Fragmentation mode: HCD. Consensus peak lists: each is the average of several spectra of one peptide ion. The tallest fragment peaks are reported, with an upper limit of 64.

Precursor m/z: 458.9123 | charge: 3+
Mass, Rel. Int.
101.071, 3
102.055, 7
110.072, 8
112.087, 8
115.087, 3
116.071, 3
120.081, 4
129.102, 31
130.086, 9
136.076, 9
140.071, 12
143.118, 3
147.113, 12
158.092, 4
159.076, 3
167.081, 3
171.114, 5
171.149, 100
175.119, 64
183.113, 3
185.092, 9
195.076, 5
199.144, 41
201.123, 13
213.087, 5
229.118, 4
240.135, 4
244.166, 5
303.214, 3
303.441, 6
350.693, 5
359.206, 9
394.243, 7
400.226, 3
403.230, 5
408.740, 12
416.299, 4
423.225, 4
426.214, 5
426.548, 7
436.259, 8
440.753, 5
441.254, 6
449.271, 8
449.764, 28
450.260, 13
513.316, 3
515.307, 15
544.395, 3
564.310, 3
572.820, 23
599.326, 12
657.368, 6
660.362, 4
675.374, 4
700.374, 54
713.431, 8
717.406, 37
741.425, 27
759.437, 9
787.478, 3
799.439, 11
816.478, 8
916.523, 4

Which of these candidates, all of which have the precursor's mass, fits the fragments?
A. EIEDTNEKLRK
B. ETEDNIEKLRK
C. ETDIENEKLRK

(C)
Tally of matched b and y ions: 6 for A, 5 for B and 9 for C.

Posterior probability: 0.99
Fragment assignments: 102.055: a1+ | 112.087: Imm-R-NH3 | 129.102: y1-H2O+ | 130.086: y1-NH3+ | 147.113: y1+ | 213.087: b2-H2O+ | 303.214: y2+ | 394.243: y6++ | 416.299: y3+ | 449.764: y7-H2O++ | 450.260: y7-H2O++ 13C | 515.307: y8++ | 544.395: y4+ | 564.310: y9-NH3++ | 572.820: y9++ | 787.478: y6+ | 916.523: y7+